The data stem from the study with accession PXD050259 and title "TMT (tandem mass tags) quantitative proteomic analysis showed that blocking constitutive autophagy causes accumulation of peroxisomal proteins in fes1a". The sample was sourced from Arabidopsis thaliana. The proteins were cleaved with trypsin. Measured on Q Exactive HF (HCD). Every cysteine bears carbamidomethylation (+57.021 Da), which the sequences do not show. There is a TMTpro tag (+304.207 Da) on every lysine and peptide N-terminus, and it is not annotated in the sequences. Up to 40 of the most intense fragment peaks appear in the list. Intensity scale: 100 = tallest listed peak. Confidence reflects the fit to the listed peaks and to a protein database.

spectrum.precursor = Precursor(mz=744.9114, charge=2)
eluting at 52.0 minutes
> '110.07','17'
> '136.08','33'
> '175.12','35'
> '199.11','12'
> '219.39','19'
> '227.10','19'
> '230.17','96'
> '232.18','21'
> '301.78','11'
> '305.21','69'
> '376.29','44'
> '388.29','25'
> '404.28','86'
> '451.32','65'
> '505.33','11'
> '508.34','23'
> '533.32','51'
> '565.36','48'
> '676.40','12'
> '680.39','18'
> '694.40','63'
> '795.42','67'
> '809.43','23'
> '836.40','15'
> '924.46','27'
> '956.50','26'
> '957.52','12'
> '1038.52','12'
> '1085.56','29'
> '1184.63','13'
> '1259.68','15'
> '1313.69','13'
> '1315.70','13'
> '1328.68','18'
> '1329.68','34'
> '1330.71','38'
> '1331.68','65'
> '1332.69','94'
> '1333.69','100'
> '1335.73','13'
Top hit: VEFDEGGK
Conf.: high, 99%
Lower-ranked matches: none found
Modifications: only the fixed ones
Molecular formula: C54[13C]14H107N11[15N]4O21
Precursor mass error: -2.3 ppm
Explained intensity: 45%
Cleavages seen: 7 of 7
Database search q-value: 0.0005
Explained peaks:
> '110.07','17' <unassigned>
> '136.08','33' <unassigned>
> '175.12','35' <unassigned>
> '199.11','12' <unassigned>
> '219.39','19' <unassigned>
> '227.10','19' <unassigned>
> '230.17','96' <unassigned>
> '232.18','21' <unassigned>
> '301.78','11' <unassigned>
> '305.21','69' <whole tag>
> '376.29','44' <a1+>
> '388.29','25' <unassigned>
> '404.28','86' <b1+>
> '451.32','65' <y1+>
> '505.33','11' <a2+>
> '508.34','23' <y2+>
> '533.32','51' <b2+>
> '565.36','48' <y3+>
> '676.40','12' <y4-H2O+>
> '680.39','18' <b3+>
> '694.40','63' <y4+>
> '795.42','67' <b4+>
> '809.43','23' <y5+>
> '836.40','15' <unassigned>
> '924.46','27' <b5+>
> '956.50','26' <y6+>
> '957.52','12' <unassigned>
> '1038.52','12' <unassigned>
> '1085.56','29' <unassigned>
> '1184.63','13' <unassigned>
> '1259.68','15' <unassigned>
> '1313.69','13' <unassigned>
> '1315.70','13' <unassigned>
> '1328.68','18' <unassigned>
> '1329.68','34' <unassigned>
> '1330.71','38' <unassigned>
> '1331.68','65' <unassigned>
> '1332.69','94' <unassigned>
> '1333.69','100' <unassigned>
> '1335.73','13' <unassigned>